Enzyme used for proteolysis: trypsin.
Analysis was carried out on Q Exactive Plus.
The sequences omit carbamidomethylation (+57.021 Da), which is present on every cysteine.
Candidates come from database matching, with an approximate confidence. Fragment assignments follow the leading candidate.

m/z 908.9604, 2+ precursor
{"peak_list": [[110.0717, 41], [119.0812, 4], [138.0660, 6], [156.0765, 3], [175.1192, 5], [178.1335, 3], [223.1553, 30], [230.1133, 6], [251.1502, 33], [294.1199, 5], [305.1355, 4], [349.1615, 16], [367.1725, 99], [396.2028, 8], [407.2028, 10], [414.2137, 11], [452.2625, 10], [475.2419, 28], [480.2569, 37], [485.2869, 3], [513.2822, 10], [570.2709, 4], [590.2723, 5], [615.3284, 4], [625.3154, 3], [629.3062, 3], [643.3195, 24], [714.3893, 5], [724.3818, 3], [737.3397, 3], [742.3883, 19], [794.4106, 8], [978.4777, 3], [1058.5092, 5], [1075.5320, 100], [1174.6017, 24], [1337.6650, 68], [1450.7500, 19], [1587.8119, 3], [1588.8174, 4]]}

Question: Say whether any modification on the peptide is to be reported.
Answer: No modification to report.

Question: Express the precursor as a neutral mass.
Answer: Multiplying (m/z − 1.00728) by 2 gives a neutral mass of 1815.906 Da.

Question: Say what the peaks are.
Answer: 175.1192 = y1, 475.2419 = y3, 590.2723 = y4, 737.3397 = y5, 978.4777 = y7, 1075.5320 = y8, 1174.6017 = y9, 1337.6650 = y10, 1450.7500 = y11, 1587.8119 = y12, 794.4106 = y12^2, 230.1133 = b2, 367.1725 = b3, 480.2569 = b4, 643.3195 = b5, 742.3883 = b6, 1058.5092 = y8-NH3, 349.1615 = b3-H2O, 625.3154 = b5-H2O, 724.3818 = b6-H2O, 452.2625 = a4, 615.3284 = a5, 714.3893 = a6, 223.1553 = int(HI-CO), 251.1502 = int(HI), 414.2137 = int(HIY), 513.2822 = int(HIYV), 110.0717 = imm(H), 1588.8174 = y12 iso1

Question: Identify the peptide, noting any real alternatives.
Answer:
1. TQHIYVPLQFDWNR (secure)

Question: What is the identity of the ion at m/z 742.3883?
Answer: Peak m/z 742.3883 -> b6: the first 6 residues (TQHIYV), charge 1+.